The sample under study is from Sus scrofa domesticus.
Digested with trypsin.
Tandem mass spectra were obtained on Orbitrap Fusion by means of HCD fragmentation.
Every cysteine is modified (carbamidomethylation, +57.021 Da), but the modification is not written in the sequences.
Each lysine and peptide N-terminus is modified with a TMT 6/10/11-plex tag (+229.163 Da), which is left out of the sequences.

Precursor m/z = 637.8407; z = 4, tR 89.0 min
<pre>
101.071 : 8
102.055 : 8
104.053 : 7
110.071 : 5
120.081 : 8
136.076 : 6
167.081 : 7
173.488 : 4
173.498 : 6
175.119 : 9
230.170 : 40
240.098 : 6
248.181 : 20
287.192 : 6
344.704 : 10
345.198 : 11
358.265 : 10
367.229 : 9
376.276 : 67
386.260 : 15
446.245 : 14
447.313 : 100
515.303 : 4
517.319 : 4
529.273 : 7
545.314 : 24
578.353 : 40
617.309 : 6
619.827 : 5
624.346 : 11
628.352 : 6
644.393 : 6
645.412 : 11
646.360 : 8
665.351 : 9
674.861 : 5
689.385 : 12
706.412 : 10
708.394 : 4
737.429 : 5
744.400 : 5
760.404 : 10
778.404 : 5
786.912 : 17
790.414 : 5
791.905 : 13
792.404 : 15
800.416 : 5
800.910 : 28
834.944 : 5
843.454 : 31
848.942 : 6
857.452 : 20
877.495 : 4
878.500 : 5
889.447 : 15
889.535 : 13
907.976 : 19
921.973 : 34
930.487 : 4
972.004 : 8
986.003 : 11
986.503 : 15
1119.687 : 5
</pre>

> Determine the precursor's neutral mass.
In daltons, 2547.334, from (m/z − 1.00728) × 4.

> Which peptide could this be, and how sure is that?
DTVTQDNGIRPSSLEQMAK
How sure: firm

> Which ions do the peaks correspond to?
101.071	imm. Q
102.055	imm. E
104.053	imm. M
230.170	tag ion
345.198	b1
358.265	y1-H2O
376.276	y1
446.245	b2
447.313	y2
517.319	a3
545.314	b3
578.353	y3
628.352	b4-H2O
646.360	b4
665.351	b10²⁺
689.385	y4-NH3
706.412	y4
791.905	b13-H2O²⁺
792.404	b13-NH3²⁺
800.910	b13²⁺
848.942	b14-NH3²⁺
857.452	b14²⁺
889.447	b6
921.973	b15²⁺
986.003	b16²⁺
986.503	b16²⁺ iso1

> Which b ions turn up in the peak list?
b1, b2, b3, b4, b6, b10, b13, b14, b15 and b16.

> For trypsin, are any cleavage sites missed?
No missed cleavages.